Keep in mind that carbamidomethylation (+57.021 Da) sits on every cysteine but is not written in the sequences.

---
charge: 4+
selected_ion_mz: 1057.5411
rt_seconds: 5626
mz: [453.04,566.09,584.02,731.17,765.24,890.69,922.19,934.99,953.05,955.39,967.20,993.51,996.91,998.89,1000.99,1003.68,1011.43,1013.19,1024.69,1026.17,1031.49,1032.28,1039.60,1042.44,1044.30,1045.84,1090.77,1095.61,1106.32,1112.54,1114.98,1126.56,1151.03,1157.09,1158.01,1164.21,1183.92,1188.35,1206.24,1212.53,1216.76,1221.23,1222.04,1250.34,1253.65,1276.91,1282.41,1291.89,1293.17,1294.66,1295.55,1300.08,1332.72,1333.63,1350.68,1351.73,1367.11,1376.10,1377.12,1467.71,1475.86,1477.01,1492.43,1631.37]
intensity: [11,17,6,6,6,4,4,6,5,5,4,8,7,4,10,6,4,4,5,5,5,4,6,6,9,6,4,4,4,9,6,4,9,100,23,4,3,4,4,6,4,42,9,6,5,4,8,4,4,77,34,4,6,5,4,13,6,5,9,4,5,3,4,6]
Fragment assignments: 1282.41 y21++; 1332.72 y22++; 1376.10 y23++; 1112.54 y29+++; 1151.03 y31+++; 1475.86 b14; 1492.43 b26++; 1631.37 b28++; 1351.73 b36+++; 1477.01 b14 13C
Match: KYSVWIGGSILASLSTFQQMWITKQEYDEAGPSIVHR via the M+1 peak (0.90)
Formula: C193H293N49O56S | Bond coverage: 8 of 36 | Residues the ladder does not order: K1-I6, S9-L14, F17-E26, Y27-D28, E29-H36

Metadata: The enzyme used for digestion was trypsin. Dissociation method: CID. Fragment m/z values are accurate only to about 0.5.